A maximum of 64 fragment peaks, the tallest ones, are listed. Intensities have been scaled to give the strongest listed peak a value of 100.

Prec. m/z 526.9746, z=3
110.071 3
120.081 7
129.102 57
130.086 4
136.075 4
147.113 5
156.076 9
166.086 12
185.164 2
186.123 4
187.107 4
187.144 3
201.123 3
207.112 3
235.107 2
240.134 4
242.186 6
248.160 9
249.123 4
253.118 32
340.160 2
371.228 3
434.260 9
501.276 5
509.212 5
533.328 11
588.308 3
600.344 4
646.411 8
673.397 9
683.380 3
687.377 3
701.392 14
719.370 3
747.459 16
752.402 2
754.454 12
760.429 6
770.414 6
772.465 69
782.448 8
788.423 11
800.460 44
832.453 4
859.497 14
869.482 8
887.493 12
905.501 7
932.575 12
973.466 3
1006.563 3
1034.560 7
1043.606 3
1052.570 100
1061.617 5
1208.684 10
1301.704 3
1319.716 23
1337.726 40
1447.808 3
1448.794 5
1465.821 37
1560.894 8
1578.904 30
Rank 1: LKEFEGKTLVSVTK, probability 99%
Error: -0.6 ppm | Neutral mass: 1577.902 Da | Residues whose order the peaks leave open: G6-K7, S11-V12
Matched peaks: 147.113 = y1 | 248.160 = y2 | 434.260 = y4 | 533.328 = y5 | 646.411 = y6 | 747.459 = y7 | 932.575 = y9 | 1061.617 = y10 | 1208.684 = y11 | 1337.726 = y12 | 1465.821 = y13 | 242.186 = b2 | 371.228 = b3 | 832.453 = b7 | 129.102 = y1-H2O | 130.086 = y1-NH3 | 1043.606 = y10-H2O | 1319.716 = y12-H2O | 1447.808 = y13-H2O | 1448.794 = y13-NH3 | 1578.904 = prec | 120.081 = Imm-F

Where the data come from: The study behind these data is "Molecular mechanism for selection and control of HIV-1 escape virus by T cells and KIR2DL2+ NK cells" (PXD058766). Species in the dataset: Homo sapiens and Human immunodeficiency virus 1. The study examines how HLA-C*12:02-restricted CD8+ T cells select an HIV-1 Pol escape mutant (PolV472A) and how KIR2DL2+ NK cells recognise cells infected with it. HLA class I immunopeptidomes were profiled from CD4.221-C*12:02 cells infected with wild-type NL4-3 or the PolV472A mutant virus, each sample split into odd and even HPLC fraction pools. Conditions of this sample: strain: CD4.221-C*12:02; material: B lymphoblastoid cells; treatment: HIV-1 NL4-3 infection; genotype: virus wild type; time: 3 days post infection; extract: HLA class I peptides (W6/32 immunoprecipitation); fraction: even fraction pool. No protease was added before measurement. Instrument of acquisition: Q Exactive HF.